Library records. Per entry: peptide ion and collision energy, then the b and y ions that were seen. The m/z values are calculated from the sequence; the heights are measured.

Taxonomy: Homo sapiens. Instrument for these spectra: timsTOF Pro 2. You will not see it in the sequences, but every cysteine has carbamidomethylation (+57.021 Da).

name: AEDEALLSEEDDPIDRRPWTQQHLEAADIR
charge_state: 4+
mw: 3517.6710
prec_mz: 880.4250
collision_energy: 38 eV
mzs: [288.203, 316.114, 445.157, 516.194, 545.304, 629.278, 674.347, 742.362, 787.431, 938.998, 1298.102]
intensities: [541, 999, 515, 299, 401, 515, 394, 431, 469, 45, 178]
ion: ["y2", "b3", "b4", "b5", "y5", "b6", "y6", "b7", "y7", "y15++", "b22++"]

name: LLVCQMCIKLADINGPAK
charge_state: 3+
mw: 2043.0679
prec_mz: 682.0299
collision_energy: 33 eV
mzs: [227.175, 650.358, 714.378, 745.374, 836.933, 909.457, 965.999]
intensities: [751, 563, 719, 607, 519, 999, 456]
ion: ["b2", "y12++", "y7", "b6", "b14++", "y16++", "y17++"]

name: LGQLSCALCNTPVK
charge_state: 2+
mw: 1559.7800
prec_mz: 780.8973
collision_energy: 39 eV
mzs: [299.171, 412.255, 499.287, 659.318, 718.355, 831.439, 843.439, 902.476, 1062.507, 1149.539, 1218.561, 1262.623]
intensities: [939, 981, 797, 387, 648, 999, 958, 547, 696, 321, 749, 470]
ion: ["b3", "b4", "b5", "b6", "y6", "y7", "b8", "y8", "y9", "y10", "b11", "y11"]

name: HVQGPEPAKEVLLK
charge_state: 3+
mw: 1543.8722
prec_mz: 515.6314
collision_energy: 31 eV
mzs: [260.197, 365.193, 365.247, 373.185, 373.281, 400.766, 422.215, 449.292, 472.349, 519.267, 537.272, 586.807, 590.850, 601.392, 643.349, 648.310, 654.880, 729.487, 745.363, 800.524, 816.400, 897.577, 944.495, 1123.672, 1180.694]
intensities: [487, 297, 557, 392, 276, 390, 736, 894, 225, 188, 417, 375, 327, 245, 249, 999, 468, 312, 289, 215, 253, 249, 137, 188, 232]
ion: ["y2", "b3", "y6++", "b7++", "y3", "y7++", "b4", "y8++", "y4", "b5", "b10++", "b11++", "y11++", "y5", "b12++", "b6", "y12++", "y6", "b7", "y7", "b8", "y8", "b9", "y10", "y11"]

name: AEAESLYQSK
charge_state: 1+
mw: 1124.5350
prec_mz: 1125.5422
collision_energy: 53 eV
mzs: [362.203, 401.167, 525.267, 601.283, 725.383, 764.346, 892.405, 925.463, 979.437]
intensities: [480, 695, 999, 446, 223, 369, 664, 360, 446]
ion: ["y3", "b4", "y4", "b6", "y6", "b7", "b8", "y8", "b9"]

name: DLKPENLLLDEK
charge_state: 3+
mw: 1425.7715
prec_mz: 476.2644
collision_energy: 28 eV
mzs: [391.182, 454.266, 504.266, 583.309, 617.350, 656.380, 697.352, 810.436]
intensities: [999, 806, 959, 874, 519, 502, 376, 519]
ion: ["y3", "b4", "y4", "b5", "y5", "y11++", "b6", "b7"]

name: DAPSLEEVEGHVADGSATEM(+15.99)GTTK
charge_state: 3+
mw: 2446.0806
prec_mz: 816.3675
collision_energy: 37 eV
mzs: [642.293, 783.355, 797.355, 803.854, 853.388, 854.392, 917.910, 982.431, 998.446, 1038.973, 1082.489, 1131.016]
intensities: [616, 273, 441, 593, 684, 759, 597, 763, 224, 999, 163, 684]
ion: ["y13++", "y7", "b16++", "y16++", "y17++", "y8", "y18++", "y19++", "y10", "y20++", "y21++", "y22++"]

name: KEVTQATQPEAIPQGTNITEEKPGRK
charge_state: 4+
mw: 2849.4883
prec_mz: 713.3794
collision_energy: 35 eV
mzs: [329.182, 357.213, 422.238, 443.735, 457.288, 458.261, 492.261, 556.783, 585.383, 586.320, 586.325, 592.301, 648.843, 657.357, 665.360, 697.370, 714.426, 729.389, 758.404, 777.915, 834.457, 843.468, 869.976, 886.463, 944.516, 983.024, 983.516, 1112.558, 1171.643, 1183.595, 1296.679]
intensities: [417, 307, 215, 295, 385, 208, 376, 244, 171, 238, 260, 385, 316, 184, 286, 152, 65, 417, 298, 999, 351, 175, 293, 212, 314, 208, 263, 136, 85, 155, 97]
ion: ["b6++", "b3", "y7++", "b8++", "y4", "b4", "b9++", "b10++", "y5", "b5", "y10++", "b11++", "b12++", "b6", "y12++", "b13++", "y6", "y13++", "b7", "y14++", "y15++", "y7", "y16++", "b8", "y8", "y18++", "b9", "b10", "y10", "b11", "b12"]

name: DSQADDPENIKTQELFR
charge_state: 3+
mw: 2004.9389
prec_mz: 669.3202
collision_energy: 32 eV
mzs: [331.125, 402.162, 435.271, 461.261, 517.189, 564.314, 574.825, 632.216, 639.346, 687.872, 692.373, 745.386, 793.420, 802.899, 838.418, 902.447, 921.515, 1034.599, 1148.642]
intensities: [532, 453, 341, 179, 210, 237, 299, 241, 230, 687, 212, 746, 436, 999, 602, 494, 247, 341, 152]
ion: ["b3", "b4", "y3", "y7++", "b5", "y4", "y9++", "b6", "y10++", "y11++", "y5", "y12++", "y6", "y13++", "y14++", "y15++", "y7", "y8", "y9"]

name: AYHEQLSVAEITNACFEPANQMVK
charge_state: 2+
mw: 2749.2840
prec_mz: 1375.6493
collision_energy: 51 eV
mzs: [501.209, 505.280, 619.323, 629.268, 742.352, 787.413, 916.456, 928.452, 999.489, 1241.616, 1342.664, 1527.744]
intensities: [625, 342, 754, 387, 425, 528, 425, 722, 651, 580, 999, 606]
ion: ["b4", "y4", "y5", "b5", "b6", "y7", "y8", "b8", "b9", "b11", "b12", "b14"]